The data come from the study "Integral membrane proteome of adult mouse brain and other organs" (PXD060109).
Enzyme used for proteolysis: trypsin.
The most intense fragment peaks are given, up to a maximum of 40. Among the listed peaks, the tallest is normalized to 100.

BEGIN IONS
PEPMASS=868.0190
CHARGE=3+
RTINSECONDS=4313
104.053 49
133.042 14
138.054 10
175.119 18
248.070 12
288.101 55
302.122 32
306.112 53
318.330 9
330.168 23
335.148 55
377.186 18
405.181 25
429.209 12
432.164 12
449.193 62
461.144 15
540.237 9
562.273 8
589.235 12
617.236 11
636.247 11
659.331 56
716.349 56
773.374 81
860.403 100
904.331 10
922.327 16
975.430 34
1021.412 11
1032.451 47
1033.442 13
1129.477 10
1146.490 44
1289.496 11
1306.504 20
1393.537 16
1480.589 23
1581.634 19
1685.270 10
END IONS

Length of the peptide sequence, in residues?
26 residues.

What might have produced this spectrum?
SSMVC[Carbamidomethyl]AGGDGVTSSC[Carbamidomethyl]NGDSGGPLNC[Carbamidomethyl]R - 0.99

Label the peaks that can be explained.
860.403: y8, 773.374: y7, 449.193: y3, 716.349: y6, 659.331: y5, 335.148: y2, 288.101: b3-18, 306.112: b3, 104.053: imm M, 1032.451: y10, 1146.490: y11, 975.430: y9, 405.181: b4, 1480.589: y14, 330.168: y5^2, 1581.634: y15, 175.119: y1, 377.186: a4, 922.327: b10, 133.042: imm C(cam), 248.070: int. SC[Carbamidomethyl], 432.164: y3-17, 1289.496: y12-17, 1021.412: b11, 636.247: b6, 1129.477: y11-17, 904.331: b10-18, 562.273: y4

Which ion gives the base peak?
m/z 860.403 is labelled y8, which refers to the last 8 residues (SGGPLNCR), charge 1+.

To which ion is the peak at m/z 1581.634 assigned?
It is y15 at m/z 1581.634: the last 15 residues (TSSCNGDSGGPLNCR), charge 1+.